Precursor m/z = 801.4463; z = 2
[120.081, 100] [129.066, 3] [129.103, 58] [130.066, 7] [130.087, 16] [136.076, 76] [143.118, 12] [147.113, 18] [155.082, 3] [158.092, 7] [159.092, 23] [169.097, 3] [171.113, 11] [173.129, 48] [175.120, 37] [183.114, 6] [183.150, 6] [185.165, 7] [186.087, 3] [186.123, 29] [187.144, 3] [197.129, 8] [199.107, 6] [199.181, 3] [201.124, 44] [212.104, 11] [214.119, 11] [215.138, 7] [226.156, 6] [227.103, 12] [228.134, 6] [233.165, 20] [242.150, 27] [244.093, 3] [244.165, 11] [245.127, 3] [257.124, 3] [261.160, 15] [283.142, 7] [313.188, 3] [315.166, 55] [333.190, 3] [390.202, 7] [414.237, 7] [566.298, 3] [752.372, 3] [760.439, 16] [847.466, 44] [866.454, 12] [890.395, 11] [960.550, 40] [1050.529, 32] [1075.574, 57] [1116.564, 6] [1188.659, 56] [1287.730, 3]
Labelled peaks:
175.120: y1 +R
333.190: y3 +TG
760.439: y7
847.466: y8 +S
960.550: y9 +L
1075.574: y10 +D
1188.659: y11 +L
1287.730: y12 +V
201.124: b2 +SL
315.166: b3 +N
414.237: b4 +V
158.092: y1-17
183.114: b2-18
173.129: a2
186.123: int NV-28
187.144: int LT-28
197.129: int LT-18
214.119: int NV
215.138: int LT
228.134: int LN
Likeliest peptide: SLNVLDLSSNLLTGR
Est. probability: 99%
Mass error: -0.2 ppm
Intensity explained: 47%
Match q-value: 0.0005
Residues whose order the peaks leave open: S1-L2, S9-L12, T13-G14

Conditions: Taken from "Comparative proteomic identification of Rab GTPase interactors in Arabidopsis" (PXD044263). Sample origin: Arabidopsis thaliana. Sample conditions: strain: Col-0; material: roots; treatment: naphthyl acetic acid; dose: 5 µM; time: 3 days after treatment (17 days growth); medium: 0.3x Murashige and Skoog, 1% sucrose, liquid; extract: anti-GFP co-immunoprecipitation of crosslinked microsomes. Protease: trypsin. MS instrument: Q Exactive.